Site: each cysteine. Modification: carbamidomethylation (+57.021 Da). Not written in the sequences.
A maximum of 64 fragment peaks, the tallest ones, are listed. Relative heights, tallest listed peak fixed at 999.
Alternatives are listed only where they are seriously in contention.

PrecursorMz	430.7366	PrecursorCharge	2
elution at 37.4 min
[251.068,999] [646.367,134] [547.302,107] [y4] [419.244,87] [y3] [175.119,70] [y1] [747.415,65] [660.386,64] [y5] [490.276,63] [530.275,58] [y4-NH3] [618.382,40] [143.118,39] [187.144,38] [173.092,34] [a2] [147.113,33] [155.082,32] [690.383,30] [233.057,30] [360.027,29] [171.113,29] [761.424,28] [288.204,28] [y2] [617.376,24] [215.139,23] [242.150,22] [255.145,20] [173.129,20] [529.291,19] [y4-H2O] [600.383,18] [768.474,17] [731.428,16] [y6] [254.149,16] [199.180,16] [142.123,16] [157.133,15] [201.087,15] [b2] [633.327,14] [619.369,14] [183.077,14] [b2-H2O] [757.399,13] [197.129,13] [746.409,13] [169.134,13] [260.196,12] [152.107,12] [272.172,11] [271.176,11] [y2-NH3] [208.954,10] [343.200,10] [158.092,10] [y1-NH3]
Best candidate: EALQMLR
Confidence in the match: firm
Chemical formula: C36H65N11O11S
Monoisotopic mass: 859.4586 Da
Precursor error: +0.1 ppm
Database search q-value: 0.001
Neutral mass: 859.459 Da
Order not fixed by the main ion series: none

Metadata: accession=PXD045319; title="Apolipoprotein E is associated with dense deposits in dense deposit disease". The biological material was derived from Homo sapiens. The sample: material: laser-microdissected glomeruli (FFPE kidney biopsy); clinical group: dense deposit disease. Digestion: trypsin.